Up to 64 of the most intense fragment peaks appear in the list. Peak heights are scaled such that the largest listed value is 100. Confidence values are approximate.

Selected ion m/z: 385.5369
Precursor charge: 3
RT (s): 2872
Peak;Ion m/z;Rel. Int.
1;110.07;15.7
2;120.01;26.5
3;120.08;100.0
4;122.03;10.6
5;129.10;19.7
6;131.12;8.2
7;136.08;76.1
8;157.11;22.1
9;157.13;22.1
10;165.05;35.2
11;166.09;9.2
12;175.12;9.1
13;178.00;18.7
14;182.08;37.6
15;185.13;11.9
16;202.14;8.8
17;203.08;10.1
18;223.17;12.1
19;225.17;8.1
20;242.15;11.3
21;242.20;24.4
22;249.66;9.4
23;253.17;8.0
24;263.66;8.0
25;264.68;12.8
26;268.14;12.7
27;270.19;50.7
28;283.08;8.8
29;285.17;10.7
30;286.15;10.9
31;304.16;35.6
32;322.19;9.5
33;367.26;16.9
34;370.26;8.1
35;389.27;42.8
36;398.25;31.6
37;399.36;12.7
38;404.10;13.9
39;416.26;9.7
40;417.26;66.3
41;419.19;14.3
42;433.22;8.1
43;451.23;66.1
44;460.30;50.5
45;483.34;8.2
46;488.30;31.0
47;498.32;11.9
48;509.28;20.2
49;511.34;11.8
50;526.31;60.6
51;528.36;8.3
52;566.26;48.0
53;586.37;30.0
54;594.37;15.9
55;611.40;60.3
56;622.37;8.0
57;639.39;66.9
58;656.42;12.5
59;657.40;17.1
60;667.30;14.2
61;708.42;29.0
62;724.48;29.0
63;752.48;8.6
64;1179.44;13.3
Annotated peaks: F immonium (120.08); y1 (166.09); a2 (242.20); b2-NH3 (253.17); b2 (270.19); y2 (322.19); a3 (389.27); b3 (417.26); y3-H2O (433.22); y3 (451.23); a4 (460.30); b4 (488.30); y4 (566.26); y5 (667.30)
Proposed peptide: RLFATDERF
Posterior probability: 99%
Theoretical neutral mass: 1153.5880 Da
Explained intensity: 35%
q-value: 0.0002
Species: Homo sapiens

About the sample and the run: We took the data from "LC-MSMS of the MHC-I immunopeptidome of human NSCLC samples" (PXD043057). The sample is from Homo sapiens. Take into account that no protease digestion was applied to these peptides. Instrument for these spectra: orbitrap.